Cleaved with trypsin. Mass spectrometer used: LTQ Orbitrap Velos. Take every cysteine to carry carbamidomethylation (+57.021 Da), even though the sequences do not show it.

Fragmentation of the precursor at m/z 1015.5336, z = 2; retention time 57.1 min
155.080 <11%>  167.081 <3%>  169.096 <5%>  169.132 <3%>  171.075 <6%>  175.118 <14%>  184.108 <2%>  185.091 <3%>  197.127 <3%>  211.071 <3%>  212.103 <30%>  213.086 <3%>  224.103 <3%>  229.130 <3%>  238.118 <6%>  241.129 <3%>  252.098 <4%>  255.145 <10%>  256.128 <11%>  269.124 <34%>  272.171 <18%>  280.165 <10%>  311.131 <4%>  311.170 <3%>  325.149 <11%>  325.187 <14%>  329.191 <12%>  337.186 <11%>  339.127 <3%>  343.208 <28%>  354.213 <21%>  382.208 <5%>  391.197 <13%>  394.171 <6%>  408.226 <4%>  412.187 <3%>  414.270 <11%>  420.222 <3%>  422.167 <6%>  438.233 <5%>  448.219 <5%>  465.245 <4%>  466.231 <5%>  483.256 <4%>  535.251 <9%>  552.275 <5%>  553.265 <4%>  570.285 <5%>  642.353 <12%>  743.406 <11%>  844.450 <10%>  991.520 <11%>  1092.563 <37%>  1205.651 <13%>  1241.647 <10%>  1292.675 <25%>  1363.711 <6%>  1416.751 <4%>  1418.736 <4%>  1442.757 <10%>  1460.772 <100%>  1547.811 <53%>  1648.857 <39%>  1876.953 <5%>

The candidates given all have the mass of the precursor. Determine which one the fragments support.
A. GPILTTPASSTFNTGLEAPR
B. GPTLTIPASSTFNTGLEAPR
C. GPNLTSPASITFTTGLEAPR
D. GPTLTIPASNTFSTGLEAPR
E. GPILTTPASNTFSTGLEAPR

Option C: GPNLTSPASITFTTGLEAPR.

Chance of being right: 0.99
Assignments: 1460.772 y14, 1547.811 y15, 1648.857 y16, 1092.563 y10, 269.124 b3, 212.103 internal-PN, 343.208 y3, 1292.675 y12, 354.213 a4, 272.171 y2, 175.118 y1, 325.187 internal-PNL, 1205.651 y11, 642.353 y6, 991.520 y9, 155.080 b2, 256.128 internal-SPA, 743.406 y7, 255.145 y2-NH3, 1442.757 y14-H2O, 844.450 y8, 238.118 internal-SPA-H2O, 1363.711 y13, 466.231 b5-NH3, 552.275 b6-H2O, 570.285 b6, 382.208 b4, 169.096 internal-PA, 553.265 b6-NH3, 483.256 b5, 252.098 b3-NH3, 465.245 b5-H2O, 167.081 internal-SP-H2O, 241.129 a3, 185.091 internal-SP, 184.108 internal-PN-CO